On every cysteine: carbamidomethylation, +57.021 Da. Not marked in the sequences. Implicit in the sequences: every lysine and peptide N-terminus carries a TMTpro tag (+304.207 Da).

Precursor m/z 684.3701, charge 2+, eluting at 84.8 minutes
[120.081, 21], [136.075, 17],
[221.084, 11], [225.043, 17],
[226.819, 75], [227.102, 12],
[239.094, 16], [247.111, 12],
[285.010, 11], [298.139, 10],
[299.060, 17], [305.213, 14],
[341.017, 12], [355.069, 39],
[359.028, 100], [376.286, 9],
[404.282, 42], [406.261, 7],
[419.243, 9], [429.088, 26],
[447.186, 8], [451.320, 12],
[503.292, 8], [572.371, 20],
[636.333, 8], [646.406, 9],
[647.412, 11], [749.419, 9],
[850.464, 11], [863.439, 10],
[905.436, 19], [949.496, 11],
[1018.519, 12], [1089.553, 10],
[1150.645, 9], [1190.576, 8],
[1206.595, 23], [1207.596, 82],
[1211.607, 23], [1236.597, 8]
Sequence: AEMLAELMR [90%]
Modified residues: only the fixed ones; Formula: C52[13C]7H103N13[15N]2O17S2; Error: -1.2 ppm; Matched intensity: 8%; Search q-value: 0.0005; Measured neutral mass: 1366.726 Da
Fragment assignments:
305.213,intact tag
949.496,b6+
863.439,y7+
749.419,b4+
419.243,y3+
636.333,b3+

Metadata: Digestion of the proteins employed trypsin. Run on Orbitrap Fusion Lumos.